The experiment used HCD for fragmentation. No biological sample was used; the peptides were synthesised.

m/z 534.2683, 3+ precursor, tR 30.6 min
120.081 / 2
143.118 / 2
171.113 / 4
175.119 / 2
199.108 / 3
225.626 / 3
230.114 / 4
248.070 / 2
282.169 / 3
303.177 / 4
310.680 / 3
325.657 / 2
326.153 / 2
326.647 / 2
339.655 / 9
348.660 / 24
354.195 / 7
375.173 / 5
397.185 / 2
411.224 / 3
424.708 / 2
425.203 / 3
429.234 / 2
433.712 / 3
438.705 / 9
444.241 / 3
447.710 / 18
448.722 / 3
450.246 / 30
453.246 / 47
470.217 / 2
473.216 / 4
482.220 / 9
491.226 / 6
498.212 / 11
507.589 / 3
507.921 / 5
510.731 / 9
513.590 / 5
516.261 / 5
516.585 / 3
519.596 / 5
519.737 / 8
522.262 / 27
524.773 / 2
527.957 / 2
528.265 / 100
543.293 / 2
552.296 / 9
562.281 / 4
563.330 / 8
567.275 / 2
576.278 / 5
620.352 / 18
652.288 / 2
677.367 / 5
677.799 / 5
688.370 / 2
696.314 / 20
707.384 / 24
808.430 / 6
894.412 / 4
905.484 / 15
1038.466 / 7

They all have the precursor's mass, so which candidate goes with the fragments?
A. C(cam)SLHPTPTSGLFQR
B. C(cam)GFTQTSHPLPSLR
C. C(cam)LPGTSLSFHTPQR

A, peptide C(cam)SLHPTPTSGLFQR. How many b and y ions does each candidate match? 26 for A, 1 for B and 2 for C.

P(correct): 0.99
Fragment ions: imm F 120.081, int. GL-CO 143.118, int. GL 171.113, y(1) 175.119, int. PT 199.108, y(3)^2 225.626, b(2) 248.070, y(4)^2 282.169, y(2) 303.177, y(5)^2 310.680, b(6)-H2O^2 339.655, b(6)^2 348.660, y(6)^2 354.195, b(7)^2 397.185, b(8)-H2O^2 438.705, y(8)-H2O^2 444.241, b(8)^2 447.710, y(3) 450.246, y(8)^2 453.246, a(4) 470.217, b(9)-H2O^2 482.220, b(9)^2 491.226, b(4) 498.212, b(10)-H2O^2 510.731, b(10)^2 519.737, precursor-H2O^3 528.265, y(10)-H2O^2 543.293, y(10)^2 552.296, y(4) 563.330, b(11)-H2O^2 567.275, b(11)^2 576.278, y(5) 620.352, y(12)^2 677.367, b(6) 696.314, y(6) 707.384, y(7) 808.430, b(8) 894.412, y(8) 905.484, b(10) 1038.466